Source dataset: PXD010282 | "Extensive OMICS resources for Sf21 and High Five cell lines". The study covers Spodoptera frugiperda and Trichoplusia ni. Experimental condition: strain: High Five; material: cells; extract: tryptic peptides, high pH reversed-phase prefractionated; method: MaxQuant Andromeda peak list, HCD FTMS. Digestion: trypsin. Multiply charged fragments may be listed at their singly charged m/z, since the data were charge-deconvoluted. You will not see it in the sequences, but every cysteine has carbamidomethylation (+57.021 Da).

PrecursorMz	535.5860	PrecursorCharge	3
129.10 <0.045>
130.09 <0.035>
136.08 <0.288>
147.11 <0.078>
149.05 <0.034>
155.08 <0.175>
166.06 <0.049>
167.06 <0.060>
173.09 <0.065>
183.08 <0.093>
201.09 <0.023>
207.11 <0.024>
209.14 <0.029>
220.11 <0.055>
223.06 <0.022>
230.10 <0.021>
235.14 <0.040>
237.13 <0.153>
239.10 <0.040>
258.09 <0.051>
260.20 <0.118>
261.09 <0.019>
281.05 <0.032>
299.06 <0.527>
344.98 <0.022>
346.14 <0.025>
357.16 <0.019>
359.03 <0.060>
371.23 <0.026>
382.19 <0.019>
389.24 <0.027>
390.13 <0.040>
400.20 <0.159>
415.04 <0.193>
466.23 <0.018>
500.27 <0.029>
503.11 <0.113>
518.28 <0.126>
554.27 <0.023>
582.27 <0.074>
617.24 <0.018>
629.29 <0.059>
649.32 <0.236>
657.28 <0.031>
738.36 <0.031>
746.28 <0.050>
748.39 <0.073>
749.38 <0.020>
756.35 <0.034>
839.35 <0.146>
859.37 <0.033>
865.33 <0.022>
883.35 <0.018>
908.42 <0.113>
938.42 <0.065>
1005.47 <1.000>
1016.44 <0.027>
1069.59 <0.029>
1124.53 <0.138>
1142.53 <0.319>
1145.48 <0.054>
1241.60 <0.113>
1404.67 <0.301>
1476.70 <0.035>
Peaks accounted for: y_1 (147.11), y_2 (260.20), y_3 (389.24), y_4 (518.28), y_5 (649.32), y_6 (748.39), y_7 (908.42), y_8 (1005.47), y_9 (1142.53), y_10 (1241.60), y_11 (1404.67), y_12++ (738.36), b_2 (201.09), y_1-H2O (129.10), y_1-NH3 (130.09), y_3-H2O (371.23), y_4-H2O (500.27), y_9-H2O (1124.53), b_2-H2O (183.08), b_3-H2O (346.14), b_5-H2O (582.27), b_7-H2O (839.35), b_8-H2O (938.42), a_2 (173.09), int(VH-CO) (209.14), int(PC-CO) (230.10), int(VH) (237.13), int(PC) (258.09), int(ME) (261.09), int(PCV) (357.16), int(MEE) (390.13), int(YVH) (400.20), int(PCVME) (617.24), int(PCVMEE) (746.28), imm(Y) (136.08)
ID: EAYVHPCVMEELK
How sure: firm, 99%
Modified residues: only the fixed ones; Chemical formula: C70H109N17O22S2; Calculated mass: 1603.7375 Da; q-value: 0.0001; Measured neutral mass: 1603.736 Da; Order not fixed by the main ion series: none